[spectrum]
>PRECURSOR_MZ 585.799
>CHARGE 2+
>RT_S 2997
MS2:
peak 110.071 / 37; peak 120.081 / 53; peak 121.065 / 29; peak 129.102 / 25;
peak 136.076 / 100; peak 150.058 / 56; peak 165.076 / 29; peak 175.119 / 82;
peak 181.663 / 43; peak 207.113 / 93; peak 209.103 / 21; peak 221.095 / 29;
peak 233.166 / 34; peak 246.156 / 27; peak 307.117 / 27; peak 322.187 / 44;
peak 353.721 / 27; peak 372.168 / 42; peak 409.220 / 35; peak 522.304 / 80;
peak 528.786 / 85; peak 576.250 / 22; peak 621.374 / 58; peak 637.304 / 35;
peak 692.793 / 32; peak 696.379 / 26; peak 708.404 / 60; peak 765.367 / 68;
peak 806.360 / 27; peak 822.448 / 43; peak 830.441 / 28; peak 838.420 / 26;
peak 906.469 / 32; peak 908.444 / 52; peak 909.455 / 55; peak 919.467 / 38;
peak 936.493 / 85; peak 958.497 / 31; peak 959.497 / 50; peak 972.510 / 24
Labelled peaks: 136.076 = imm(Y); 207.113 = a2; 936.493 = y8; 175.119 = y1; 522.304 = y4; 708.404 = y6; 621.374 = y5; 822.448 = y7; 919.467 = y8-NH3; 409.220 = y3; 246.156 = y2
Sequence: AYNNSVIYAR (0.99)
PTMs: none | Chemical formula: C52H79N15O16 | Theoretical neutral mass: 1169.5829 Da | Explained intensity: 39% | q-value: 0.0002 | From protein: Probable conserved lipoprotein LpqU (lpqU, P96378) | Residues the ladder does not order: A1-Y2

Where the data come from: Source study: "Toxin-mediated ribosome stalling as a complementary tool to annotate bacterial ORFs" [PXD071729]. The biological source of the sample is Mycobacterium tuberculosis H37Rv. Proteins were digested with trypsin. Acquisition was done on Orbitrap Eclipse.